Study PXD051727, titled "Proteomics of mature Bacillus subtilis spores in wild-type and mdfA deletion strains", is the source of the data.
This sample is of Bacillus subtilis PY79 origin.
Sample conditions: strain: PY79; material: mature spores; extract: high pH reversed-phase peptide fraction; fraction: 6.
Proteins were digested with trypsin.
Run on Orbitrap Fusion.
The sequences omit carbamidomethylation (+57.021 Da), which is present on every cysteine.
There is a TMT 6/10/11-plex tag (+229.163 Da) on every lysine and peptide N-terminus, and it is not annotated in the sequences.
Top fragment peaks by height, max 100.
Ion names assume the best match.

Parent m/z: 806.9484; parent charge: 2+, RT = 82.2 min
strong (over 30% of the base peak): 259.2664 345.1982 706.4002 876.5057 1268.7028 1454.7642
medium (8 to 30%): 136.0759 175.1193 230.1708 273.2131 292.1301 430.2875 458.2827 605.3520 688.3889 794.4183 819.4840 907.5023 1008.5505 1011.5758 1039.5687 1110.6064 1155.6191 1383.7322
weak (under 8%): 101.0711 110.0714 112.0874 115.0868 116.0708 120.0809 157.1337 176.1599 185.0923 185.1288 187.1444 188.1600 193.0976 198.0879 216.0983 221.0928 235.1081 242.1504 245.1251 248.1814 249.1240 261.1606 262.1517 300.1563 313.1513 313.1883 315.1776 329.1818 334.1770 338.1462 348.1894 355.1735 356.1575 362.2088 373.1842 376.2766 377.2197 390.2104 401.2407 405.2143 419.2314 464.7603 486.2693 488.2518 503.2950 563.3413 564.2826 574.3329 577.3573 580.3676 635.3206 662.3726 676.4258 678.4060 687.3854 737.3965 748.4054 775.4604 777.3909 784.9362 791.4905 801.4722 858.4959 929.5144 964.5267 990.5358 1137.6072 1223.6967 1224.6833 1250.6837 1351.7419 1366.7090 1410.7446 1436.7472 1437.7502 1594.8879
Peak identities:
  101.0711 imm Q
  112.0874 imm R-NH3
  120.0809 imm F
  136.0759 imm Y
  157.1337 internal AI-CO
  175.1193 y1
  185.1288 internal AI
  193.0976 internal GY-CO
  198.0879 internal QS-H2O
  216.0983 internal QS
  221.0928 internal GY
  230.1708 tag ion
  235.1081 internal YA
  242.1504 internal IQ
  245.1251 y2-NH3
  249.1240 internal FT
  261.1606 internal IF
  262.1517 y2
  292.1301 internal GYA
  313.1883 internal AIQ
  329.1818 internal IQS
  334.1770 internal IGY
  345.1982 b1
  362.2088 internal IFT
  373.1842 y3-NH3
  390.2104 y3
  405.2143 internal IGYA
  419.2314 internal FTIG
  430.2875 a2
  458.2827 b2
  486.2693 y4-NH3
  503.2950 y4
  574.3329 y5
  577.3573 a3
  605.3520 b3
  678.4060 a4
  688.3889 b4-H2O
  706.4002 b4
  737.3965 y6
  777.3909 y7-NH3
  791.4905 a5
  794.4183 y7
  801.4722 b5-H2O
  819.4840 b5
  858.4959 b6-H2O
  876.5057 b6
  907.5023 y8
  990.5358 y9-H2O
  1008.5505 y9
  1011.5758 a7
  1039.5687 b7
  1110.6064 b8
  1137.6072 y10-H2O
  1155.6191 y10
  1223.6967 b9
  1250.6837 y11-H2O
  1268.7028 y11
  1351.7419 b10
Top candidate: DIFTIGYAIQSR, 99%
Modified residues: only the fixed ones | Calculated mass: 1611.8823 Da | Error: -0.1 ppm | Share of listed intensity explained: 66% | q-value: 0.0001 | Measured neutral mass: 1611.882 Da